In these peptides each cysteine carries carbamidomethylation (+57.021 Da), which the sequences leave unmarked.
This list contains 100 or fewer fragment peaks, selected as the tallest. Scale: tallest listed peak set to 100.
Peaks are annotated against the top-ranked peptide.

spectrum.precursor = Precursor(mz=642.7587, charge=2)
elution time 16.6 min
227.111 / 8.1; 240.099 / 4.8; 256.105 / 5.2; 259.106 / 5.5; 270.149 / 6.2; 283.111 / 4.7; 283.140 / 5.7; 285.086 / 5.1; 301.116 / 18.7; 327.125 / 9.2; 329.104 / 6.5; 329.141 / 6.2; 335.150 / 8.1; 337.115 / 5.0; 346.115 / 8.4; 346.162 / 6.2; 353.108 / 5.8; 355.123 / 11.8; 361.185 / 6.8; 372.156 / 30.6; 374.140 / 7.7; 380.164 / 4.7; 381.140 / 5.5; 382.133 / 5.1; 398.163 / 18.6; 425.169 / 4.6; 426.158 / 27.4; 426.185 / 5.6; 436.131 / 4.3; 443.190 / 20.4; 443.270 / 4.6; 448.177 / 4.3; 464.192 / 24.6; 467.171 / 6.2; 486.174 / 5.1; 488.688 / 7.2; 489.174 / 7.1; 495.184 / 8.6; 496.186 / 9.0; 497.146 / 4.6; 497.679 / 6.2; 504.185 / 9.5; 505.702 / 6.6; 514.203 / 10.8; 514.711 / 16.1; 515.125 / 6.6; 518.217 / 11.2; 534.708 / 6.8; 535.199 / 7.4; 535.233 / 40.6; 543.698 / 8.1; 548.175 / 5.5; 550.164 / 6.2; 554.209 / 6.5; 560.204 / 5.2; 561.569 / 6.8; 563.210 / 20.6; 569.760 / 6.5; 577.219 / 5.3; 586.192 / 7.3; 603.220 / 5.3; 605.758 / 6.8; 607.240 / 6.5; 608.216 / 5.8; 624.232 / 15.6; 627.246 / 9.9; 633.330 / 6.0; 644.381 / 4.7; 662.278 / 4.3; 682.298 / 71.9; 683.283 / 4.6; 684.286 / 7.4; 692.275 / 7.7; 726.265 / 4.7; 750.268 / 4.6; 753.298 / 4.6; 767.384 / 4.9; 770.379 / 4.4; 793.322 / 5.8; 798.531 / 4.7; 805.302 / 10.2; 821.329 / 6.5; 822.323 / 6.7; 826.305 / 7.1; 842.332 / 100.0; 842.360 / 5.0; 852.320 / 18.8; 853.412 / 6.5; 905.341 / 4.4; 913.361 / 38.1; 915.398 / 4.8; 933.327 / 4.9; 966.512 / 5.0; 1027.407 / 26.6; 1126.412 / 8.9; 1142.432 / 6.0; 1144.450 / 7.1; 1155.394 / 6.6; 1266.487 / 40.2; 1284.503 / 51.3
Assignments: 335.150 y(2), 464.192 y(3), 535.233 y(4), 682.298 y(5), 842.332 y(6), 913.361 y(7), 1027.407 y(8), 514.203 y(8)^2, 1142.432 y(9), 607.240 y(10)^2, 372.156 b(4), 443.190 b(5), 603.220 b(6), 821.329 b(8), 448.177 y(7)-H2O^2, 505.702 y(8)-NH3^2, 563.210 y(9)-NH3^2, 240.099 b(3)-H2O, 355.123 b(4)-NH3, 426.158 b(5)-NH3, 586.192 b(6)-NH3, 933.327 b(9)-NH3, 1284.503 precursor, 301.116 int. ADN
Peptide: AADNACFAECR [very strong]
Modified residues: only the fixed ones
Molecular formula: C50H77N17O19S2
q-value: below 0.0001

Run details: Sampled organism(s): Caulobacter vibrioides NA1000. Conditions of this sample: strain: NA1000; medium: PYE. Protein cleavage by trypsin. The measurements were made on timsTOF Pro.